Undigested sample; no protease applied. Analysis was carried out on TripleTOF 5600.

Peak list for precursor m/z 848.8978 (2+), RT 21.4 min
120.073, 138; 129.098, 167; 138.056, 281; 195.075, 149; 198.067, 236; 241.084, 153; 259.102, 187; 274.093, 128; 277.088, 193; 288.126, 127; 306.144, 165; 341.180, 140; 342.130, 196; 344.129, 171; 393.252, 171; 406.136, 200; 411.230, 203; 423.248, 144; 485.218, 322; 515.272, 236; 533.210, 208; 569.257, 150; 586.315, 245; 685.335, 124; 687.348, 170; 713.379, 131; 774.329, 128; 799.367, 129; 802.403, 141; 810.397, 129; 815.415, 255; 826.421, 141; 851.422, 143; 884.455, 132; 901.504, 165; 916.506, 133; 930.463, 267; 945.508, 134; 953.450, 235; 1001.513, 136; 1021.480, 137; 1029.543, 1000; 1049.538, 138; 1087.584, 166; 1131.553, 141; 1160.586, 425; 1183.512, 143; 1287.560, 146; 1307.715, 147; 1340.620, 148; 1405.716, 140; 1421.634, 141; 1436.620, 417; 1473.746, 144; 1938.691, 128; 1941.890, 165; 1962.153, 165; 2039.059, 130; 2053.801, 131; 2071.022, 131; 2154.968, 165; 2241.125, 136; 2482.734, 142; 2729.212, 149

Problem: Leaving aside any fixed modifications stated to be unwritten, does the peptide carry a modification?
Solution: Yes, it has oxidation on M12.

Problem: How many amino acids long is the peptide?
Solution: Residue count: 15.

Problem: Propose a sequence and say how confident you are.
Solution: KGEISATQDVMM(+15.99)EEI (good); or KGEISATQDVM(+15.99)MEEI (speculative)

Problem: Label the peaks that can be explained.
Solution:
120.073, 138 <none>; 129.098, 167 <none>; 138.056, 281 <none>; 195.075, 149 <none>; 198.067, 236 <none>; 241.084, 153 <none>; 259.102, 187 <none>; 274.093, 128 <none>; 277.088, 193 <none>; 288.126, 127 <none>; 306.144, 165 <none>; 341.180, 140 <none>; 342.130, 196 <none>; 344.129, 171 <none>; 393.252, 171 <none>; 406.136, 200 <none>; 411.230, 203 <b4-NH3>; 423.248, 144 <none>; 485.218, 322 <none>; 515.272, 236 <b5>; 533.210, 208 <none>; 569.257, 150 <none>; 586.315, 245 <b6>; 685.335, 124 <none>; 687.348, 170 <b7>; 713.379, 131 <none>; 774.329, 128 <b14-H2O++>; 799.367, 129 <none>; 802.403, 141 <none>; 810.397, 129 <none>; 815.415, 255 <b8>; 826.421, 141 <none>; 851.422, 143 <none>; 884.455, 132 <none>; 901.504, 165 <none>; 916.506, 133 <none>; 930.463, 267 <b9>; 945.508, 134 <none>; 953.450, 235 <none>; 1001.513, 136 <a10>; 1021.480, 137 <none>; 1029.543, 1000 <b10>; 1049.538, 138 <none>; 1087.584, 166 <none>; 1131.553, 141 <none>; 1160.586, 425 <b11>; 1183.512, 143 <none>; 1287.560, 146 <none>; 1307.715, 147 <none>; 1340.620, 148 <none>; 1405.716, 140 <none>; 1421.634, 141 <none>; 1436.620, 417 <b13>; 1473.746, 144 <none>; 1938.691, 128 <none>; 1941.890, 165 <none>; 1962.153, 165 <none>; 2039.059, 130 <none>; 2053.801, 131 <none>; 2071.022, 131 <none>; 2154.968, 165 <none>; 2241.125, 136 <none>; 2482.734, 142 <none>; 2729.212, 149 <none>

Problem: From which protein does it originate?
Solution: Bleomycin hydrolase (BLMH, Q13867), residues 202 to 216.

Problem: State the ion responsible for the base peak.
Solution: The ion b10 accounts for m/z 1029.543: the first 10 residues (KGEISATQDV), charge 1+.

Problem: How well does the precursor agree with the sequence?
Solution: The m/z should be 848.8920 in theory, so the error is +6.8 ppm.

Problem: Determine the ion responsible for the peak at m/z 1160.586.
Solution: The peak at m/z 1160.586 is assigned to b11, which represents the first 11 residues (KGEISATQDVM), charge 1+.